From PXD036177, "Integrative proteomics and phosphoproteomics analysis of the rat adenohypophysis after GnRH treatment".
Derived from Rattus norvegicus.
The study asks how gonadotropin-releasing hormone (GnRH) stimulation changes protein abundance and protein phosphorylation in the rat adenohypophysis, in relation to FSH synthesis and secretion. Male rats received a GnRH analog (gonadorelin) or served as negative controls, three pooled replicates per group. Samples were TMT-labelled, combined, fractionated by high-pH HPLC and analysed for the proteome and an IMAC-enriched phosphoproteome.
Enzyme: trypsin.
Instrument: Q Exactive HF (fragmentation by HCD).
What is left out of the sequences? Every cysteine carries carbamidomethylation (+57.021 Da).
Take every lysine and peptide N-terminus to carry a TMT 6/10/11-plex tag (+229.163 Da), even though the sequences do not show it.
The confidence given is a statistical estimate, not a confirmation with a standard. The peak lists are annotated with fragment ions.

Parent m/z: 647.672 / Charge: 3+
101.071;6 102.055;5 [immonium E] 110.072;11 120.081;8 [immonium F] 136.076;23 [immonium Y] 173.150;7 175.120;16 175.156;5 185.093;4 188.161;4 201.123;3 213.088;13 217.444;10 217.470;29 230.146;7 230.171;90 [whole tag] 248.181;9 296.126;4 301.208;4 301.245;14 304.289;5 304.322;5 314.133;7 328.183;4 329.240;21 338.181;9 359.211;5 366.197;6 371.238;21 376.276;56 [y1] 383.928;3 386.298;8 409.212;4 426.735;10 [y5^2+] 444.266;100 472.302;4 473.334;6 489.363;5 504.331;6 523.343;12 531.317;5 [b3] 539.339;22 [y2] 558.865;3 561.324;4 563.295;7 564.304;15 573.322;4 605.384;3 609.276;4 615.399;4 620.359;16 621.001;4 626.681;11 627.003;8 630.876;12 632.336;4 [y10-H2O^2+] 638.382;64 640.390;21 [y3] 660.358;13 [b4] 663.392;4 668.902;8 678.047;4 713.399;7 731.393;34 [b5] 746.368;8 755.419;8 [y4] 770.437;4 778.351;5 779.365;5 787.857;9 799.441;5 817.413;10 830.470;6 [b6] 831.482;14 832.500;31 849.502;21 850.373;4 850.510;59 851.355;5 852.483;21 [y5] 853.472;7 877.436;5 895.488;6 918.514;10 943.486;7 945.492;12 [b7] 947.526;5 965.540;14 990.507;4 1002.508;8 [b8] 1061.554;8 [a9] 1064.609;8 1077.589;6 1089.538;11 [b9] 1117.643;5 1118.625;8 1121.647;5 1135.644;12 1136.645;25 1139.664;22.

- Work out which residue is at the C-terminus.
  Lysine, i.e. K.

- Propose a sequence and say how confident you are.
  PGFEAVDGSPDTYK
Confidence: very strong, 99%